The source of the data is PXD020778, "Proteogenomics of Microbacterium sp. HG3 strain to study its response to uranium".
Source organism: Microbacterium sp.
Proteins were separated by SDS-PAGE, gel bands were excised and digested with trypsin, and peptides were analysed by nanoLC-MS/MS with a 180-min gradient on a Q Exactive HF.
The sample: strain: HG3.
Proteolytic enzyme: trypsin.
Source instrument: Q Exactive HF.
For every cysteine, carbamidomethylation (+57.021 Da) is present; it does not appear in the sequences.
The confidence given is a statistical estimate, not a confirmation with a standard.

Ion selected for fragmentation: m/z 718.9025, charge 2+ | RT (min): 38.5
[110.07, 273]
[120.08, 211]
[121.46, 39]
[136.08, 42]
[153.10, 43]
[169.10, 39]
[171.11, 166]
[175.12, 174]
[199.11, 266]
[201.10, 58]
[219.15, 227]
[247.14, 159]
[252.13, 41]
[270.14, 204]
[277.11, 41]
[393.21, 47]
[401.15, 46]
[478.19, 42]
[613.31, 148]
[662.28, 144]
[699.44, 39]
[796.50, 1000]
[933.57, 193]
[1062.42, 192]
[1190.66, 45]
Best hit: VFEQHPNVVVLR
Chance of being right: 0.90
Chemical formula: C66H105N19O17; Precursor error: -2.2 ppm; Share of listed intensity explained: 60%; Bonds covered: 5 of 11; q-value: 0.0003; Residues the ladder does not order: V1-F2, E3-Q4, N7-L11
Labelled peaks: 110.07 (imm H); 120.08 (imm F); 175.12 (y_1); 219.15 (a_2); 247.14 (b_2); 699.44 (y_6); 796.50 (y_7); 933.57 (y_8); 1190.66 (y_10)